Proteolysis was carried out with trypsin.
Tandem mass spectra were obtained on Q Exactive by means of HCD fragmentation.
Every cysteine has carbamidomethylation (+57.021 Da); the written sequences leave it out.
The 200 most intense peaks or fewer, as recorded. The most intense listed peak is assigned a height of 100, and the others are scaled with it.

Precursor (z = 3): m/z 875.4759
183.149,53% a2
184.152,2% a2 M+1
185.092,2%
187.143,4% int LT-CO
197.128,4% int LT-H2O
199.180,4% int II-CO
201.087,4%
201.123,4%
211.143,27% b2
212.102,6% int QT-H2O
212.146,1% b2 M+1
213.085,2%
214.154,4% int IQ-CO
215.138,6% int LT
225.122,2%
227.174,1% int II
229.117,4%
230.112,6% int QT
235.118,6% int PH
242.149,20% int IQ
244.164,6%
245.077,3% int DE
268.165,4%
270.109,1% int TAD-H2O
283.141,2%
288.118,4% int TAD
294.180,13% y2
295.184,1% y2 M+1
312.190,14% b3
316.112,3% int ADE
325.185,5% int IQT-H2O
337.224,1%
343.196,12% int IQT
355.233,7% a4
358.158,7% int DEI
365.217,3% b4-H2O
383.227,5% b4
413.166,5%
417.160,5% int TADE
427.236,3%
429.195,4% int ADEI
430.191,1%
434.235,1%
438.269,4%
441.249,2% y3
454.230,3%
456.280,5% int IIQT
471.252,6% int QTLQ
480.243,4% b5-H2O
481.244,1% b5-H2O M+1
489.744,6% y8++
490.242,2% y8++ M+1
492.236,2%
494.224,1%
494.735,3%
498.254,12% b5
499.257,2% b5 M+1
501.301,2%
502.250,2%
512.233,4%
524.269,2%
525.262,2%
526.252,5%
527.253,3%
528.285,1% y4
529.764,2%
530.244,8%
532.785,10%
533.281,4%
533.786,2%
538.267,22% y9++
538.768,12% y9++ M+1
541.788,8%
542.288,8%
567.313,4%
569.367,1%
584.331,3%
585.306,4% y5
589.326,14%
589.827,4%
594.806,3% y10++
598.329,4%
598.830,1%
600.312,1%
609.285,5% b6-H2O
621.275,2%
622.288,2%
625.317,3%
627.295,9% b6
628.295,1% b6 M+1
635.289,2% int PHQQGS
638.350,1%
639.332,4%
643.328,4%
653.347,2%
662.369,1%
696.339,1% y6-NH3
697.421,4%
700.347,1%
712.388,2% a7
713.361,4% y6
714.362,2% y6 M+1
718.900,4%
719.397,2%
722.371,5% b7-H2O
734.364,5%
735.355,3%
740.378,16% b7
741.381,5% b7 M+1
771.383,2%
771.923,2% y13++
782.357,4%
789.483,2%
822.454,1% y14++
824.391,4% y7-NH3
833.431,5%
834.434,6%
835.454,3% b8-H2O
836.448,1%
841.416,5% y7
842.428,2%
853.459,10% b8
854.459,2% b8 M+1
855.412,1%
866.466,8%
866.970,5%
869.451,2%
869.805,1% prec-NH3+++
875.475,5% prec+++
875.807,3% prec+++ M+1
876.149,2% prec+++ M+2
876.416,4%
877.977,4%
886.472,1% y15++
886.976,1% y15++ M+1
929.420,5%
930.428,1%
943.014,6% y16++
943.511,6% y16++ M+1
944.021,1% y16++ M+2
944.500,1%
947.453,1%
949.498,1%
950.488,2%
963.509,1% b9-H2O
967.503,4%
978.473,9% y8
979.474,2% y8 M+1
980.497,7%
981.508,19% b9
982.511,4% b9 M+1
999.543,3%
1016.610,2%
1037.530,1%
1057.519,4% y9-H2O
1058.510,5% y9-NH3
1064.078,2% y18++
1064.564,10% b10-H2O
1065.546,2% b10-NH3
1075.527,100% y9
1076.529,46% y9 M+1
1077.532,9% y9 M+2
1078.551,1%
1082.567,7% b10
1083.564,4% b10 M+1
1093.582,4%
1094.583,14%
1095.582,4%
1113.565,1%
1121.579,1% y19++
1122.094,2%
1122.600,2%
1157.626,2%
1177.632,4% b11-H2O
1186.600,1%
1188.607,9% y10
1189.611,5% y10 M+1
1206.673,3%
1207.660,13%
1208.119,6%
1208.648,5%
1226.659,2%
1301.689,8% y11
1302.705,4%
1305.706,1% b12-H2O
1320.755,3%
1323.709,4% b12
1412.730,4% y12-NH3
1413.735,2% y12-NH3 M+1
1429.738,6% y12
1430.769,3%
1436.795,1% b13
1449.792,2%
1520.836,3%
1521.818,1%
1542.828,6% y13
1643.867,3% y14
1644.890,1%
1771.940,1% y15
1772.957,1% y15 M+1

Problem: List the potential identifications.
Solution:
1. PLTADEIIQTLQLIPHQQGSFFK (99%)

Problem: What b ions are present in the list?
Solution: b2, b3, b4, b5, b6, b7, b8, b9, b10, b12 and b13.

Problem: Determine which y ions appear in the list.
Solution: y2, y3, y4, y5, y6, y7, y8, y9, y10, y11, y12, y13, y14, y15, y16, y18 and y19.

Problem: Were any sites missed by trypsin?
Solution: None were missed.